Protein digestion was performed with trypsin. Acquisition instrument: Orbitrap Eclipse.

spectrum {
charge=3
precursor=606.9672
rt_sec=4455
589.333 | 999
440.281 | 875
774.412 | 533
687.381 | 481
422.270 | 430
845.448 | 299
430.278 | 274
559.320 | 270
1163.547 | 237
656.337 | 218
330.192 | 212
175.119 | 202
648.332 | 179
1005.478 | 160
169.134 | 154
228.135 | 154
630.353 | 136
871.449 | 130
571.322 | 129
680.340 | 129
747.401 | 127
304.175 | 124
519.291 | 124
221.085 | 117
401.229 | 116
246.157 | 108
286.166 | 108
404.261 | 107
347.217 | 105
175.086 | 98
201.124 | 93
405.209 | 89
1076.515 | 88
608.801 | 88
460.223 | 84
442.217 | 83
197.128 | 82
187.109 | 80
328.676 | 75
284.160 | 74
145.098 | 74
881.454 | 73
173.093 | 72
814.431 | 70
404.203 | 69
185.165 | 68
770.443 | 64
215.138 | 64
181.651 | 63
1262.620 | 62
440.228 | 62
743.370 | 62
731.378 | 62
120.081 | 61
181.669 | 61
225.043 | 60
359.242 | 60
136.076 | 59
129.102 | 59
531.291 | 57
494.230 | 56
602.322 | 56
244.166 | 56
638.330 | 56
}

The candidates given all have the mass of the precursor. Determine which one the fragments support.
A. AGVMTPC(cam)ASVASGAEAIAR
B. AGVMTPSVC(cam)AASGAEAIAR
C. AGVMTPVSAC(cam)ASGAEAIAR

The answer is AGVMTPVSAC(cam)ASGAEAIAR, option C. Looking at matched b and y ions, we get 13 for A, 15 for B and 18 for C.

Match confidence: 0.99
Annotated peaks:
m/z 774.412: y8
m/z 687.381: y7
m/z 845.448: y9
m/z 430.278: y4
m/z 559.320: y5
m/z 1163.547: y12
m/z 656.337: b7
m/z 175.119: y1
m/z 1005.478: y10
m/z 228.135: b3
m/z 630.353: y6
m/z 680.340: y14++
m/z 246.157: y2
m/z 1076.515: y11
m/z 460.223: b5
m/z 442.217: b5-H2O
m/z 284.160: int. PVS
m/z 1262.620: y13
m/z 743.370: b8
m/z 359.242: y3
m/z 638.330: b7-H2O